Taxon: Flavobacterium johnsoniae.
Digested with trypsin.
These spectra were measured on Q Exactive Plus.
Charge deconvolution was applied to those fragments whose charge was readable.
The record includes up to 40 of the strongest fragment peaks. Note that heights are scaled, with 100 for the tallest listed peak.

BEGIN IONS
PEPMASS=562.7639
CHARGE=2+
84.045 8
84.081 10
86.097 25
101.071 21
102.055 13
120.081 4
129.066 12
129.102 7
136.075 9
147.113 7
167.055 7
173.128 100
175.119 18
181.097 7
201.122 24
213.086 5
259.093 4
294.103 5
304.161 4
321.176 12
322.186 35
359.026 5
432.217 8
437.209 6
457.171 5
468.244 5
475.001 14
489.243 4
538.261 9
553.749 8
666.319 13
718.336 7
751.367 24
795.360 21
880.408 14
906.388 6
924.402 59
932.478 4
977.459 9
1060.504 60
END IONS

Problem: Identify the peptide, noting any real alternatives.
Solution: SIEEQTDFR
Probability correct: 99%

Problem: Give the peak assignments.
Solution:
ion	m/z
imm(E-H2O)	84.045
imm(L/I)	86.097
imm(Q)	101.071
imm(E)	102.055
imm(F)	120.081
a2	173.128
y1	175.119
b2	201.122
int EE	259.093
y2	322.186
y3	437.209
y4	538.261
y5	666.319
y6	795.360
y7-H2O	906.388
y7	924.402

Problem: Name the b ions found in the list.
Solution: b2.

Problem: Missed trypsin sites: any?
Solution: Missed sites: 0.

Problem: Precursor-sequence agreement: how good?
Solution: m/z (calc) = 562.7646; error = -1.2 ppm.

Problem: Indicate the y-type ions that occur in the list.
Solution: y1, y2, y3, y4, y5, y6 and y7.